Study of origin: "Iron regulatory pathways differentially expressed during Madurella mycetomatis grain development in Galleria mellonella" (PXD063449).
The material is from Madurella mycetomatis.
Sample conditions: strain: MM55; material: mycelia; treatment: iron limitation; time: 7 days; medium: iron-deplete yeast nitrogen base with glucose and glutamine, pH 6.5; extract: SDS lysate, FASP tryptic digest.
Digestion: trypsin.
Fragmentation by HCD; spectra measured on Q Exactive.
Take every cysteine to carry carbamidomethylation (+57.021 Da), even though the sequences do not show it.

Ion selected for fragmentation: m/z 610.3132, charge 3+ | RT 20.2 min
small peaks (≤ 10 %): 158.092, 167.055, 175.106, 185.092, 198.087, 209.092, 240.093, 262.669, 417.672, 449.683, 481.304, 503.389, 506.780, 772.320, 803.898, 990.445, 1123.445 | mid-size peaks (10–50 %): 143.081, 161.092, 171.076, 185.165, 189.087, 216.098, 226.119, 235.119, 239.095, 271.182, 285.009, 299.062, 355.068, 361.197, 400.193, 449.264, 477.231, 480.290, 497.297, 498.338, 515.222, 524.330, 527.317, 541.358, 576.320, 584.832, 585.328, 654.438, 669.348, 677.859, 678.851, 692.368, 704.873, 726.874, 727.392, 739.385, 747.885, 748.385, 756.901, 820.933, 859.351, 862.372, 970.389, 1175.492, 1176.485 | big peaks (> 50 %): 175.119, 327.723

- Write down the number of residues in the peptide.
  Number of residues: 16.

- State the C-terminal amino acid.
  Arginine (R)

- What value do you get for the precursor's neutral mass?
  Take the m/z, subtract 1.00728, multiply what remains by 3, and you get 1827.918 Da.

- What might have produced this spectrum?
  TSQSAADDRQDIPIRR
How sure: confident, 99%

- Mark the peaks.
  143.081 (int. AA) | 158.092 (y1-NH3) | 161.092 (a2) | 171.076 (b2-H2O) | 175.119 (y1) | 189.087 (b2) | 198.087 (int. SQ-H2O) | 216.098 (int. SQ) | 262.669 (y4-NH3^2) | 271.182 (y4^2) | 327.723 (y5^2) | 400.193 (int. DRQ) | 449.264 (y7^2) | 515.222 (int. DDRQ) | 524.330 (y4-NH3) | 527.317 (y8^2) | 541.358 (y4) | 576.320 (y9-NH3^2) | 584.832 (y9^2) | 585.328 (y9^2 iso1) | 654.438 (y5) | 669.348 (y11-NH3^2) | 677.859 (y11^2) | 704.873 (y12-NH3^2) | 747.885 (y13-H2O^2) | 748.385 (y13-NH3^2) | 756.901 (y13^2) | 820.933 (y14^2) | 1175.492 (b11)

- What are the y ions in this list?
  y1, y4, y5, y7, y8, y9, y11, y13 and y14.

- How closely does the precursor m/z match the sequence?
  -0.5 ppm, based on a calculated m/z of 610.3135.